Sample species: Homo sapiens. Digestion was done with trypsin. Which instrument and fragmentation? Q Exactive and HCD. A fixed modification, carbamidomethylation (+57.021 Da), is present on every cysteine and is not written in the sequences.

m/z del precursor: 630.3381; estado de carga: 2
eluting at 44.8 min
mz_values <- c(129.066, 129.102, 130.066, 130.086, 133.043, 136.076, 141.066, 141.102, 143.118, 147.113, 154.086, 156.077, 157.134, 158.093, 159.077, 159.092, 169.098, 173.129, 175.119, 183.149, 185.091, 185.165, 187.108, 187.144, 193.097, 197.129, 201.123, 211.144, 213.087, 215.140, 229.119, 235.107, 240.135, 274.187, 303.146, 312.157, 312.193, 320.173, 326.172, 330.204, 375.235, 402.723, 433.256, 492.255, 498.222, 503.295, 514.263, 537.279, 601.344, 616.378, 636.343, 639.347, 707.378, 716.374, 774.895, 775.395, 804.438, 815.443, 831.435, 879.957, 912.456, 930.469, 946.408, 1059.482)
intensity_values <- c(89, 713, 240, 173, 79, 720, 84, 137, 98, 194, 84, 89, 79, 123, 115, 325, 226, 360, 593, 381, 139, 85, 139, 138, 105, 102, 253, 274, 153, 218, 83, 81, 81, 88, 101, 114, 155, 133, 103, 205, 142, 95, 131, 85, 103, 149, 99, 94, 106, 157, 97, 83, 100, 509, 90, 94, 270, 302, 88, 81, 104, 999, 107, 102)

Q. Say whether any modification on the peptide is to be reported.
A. The answer is no.

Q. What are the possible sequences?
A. {"YRIPADVDPLT": "99%"}

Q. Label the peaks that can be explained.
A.
136.076,immonium Y
215.140,y2-H2O
303.146,b2-NH3
312.157,int VDP
312.193,y3-H2O
320.173,b2
326.172,int DPL
330.204,y3
433.256,b3
498.222,int PADVD
514.263,b9²⁺
601.344,b5
716.374,b6
815.443,b7
912.456,b8-H2O
930.469,b8

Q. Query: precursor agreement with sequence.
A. The m/z calculates to 630.3352, so the error is +4.7 ppm.

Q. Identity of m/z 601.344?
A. m/z 601.344 is b5: the first 5 residues (YRIPA), charge 1+.